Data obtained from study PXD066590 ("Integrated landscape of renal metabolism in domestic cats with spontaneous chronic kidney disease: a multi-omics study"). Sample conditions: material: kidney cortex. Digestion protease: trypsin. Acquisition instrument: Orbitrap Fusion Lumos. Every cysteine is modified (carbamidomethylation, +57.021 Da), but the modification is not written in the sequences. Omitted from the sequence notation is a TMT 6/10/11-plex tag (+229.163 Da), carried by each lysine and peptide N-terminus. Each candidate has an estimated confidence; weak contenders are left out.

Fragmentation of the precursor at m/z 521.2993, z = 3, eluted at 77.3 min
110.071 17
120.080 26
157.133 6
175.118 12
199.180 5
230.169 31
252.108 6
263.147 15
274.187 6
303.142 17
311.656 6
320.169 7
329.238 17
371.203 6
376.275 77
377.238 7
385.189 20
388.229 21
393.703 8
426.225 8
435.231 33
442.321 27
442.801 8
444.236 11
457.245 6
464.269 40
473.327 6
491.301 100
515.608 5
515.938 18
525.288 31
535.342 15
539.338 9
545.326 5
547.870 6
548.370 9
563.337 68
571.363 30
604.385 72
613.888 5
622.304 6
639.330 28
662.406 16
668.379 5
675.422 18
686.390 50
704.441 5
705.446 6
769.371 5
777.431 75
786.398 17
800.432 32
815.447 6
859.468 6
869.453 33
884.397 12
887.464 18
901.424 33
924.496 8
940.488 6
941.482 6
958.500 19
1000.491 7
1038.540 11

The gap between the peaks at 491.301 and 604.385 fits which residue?
Here the gap is 113.084, a match for leucine or isoleucine (L/I) with its residue mass of 113.084.

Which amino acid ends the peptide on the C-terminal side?
Lysine (K).

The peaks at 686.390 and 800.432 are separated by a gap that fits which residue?
The observed gap, 114.042, agrees with the residue mass of asparagine (N), 114.043.

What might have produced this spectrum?
VLEDNSALDK (99%)

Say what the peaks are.
230.17 cleaved tag, 329.24 b1, 376.28 y1, 442.32 b2, 491.30 y2, 571.36 b3, 604.39 y3, 668.38 b4-H2O, 675.42 y4, 686.39 b4, 800.43 b5, 859.47 y6-NH3, 869.45 b6-H2O, 887.46 b6, 940.49 b7-H2O, 941.48 b7-NH3, 958.50 b7

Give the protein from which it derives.
Dipeptidyl peptidase 4 (DPP4, Q9N2I7), residues 492 to 501.

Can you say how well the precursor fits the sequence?
Against the calculated m/z of 521.2994, the error is -0.3 ppm.